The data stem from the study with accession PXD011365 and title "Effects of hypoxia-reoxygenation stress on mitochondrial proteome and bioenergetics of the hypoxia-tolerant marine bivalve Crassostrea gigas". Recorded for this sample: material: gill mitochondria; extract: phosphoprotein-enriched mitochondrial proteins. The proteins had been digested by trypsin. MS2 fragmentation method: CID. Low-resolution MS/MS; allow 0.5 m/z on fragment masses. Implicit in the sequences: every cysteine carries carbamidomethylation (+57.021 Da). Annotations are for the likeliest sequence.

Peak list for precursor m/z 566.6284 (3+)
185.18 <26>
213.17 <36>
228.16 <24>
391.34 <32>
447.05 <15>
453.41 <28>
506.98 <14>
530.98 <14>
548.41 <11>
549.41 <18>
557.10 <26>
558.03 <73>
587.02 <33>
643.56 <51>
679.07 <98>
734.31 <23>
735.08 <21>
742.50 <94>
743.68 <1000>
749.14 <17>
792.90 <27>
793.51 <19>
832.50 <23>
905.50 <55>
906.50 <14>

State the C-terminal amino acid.
Lysine [K].

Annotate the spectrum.
185.18 (a2) | 213.17 (b2) | 391.34 (y3) | 587.02 (y10^2) | 643.56 (y11^2) | 679.07 (y12^2) | 734.31 (y13-H2O^2) | 743.68 (y13^2) | 792.90 (y14^2)

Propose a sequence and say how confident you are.
LVEALCAEHGINLMK (0.99)

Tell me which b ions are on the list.
b2.

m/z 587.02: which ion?
The peak at m/z 587.02 is the ion y10^2, which here means the last 10 residues (CAEHGINLMK), charge 2+.

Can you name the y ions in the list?
y3, y10, y11, y12, y13 and y14.

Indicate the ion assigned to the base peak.
Identity of m/z 743.68: y13^2 - the last 13 residues (EALCAEHGINLMK), charge 2+.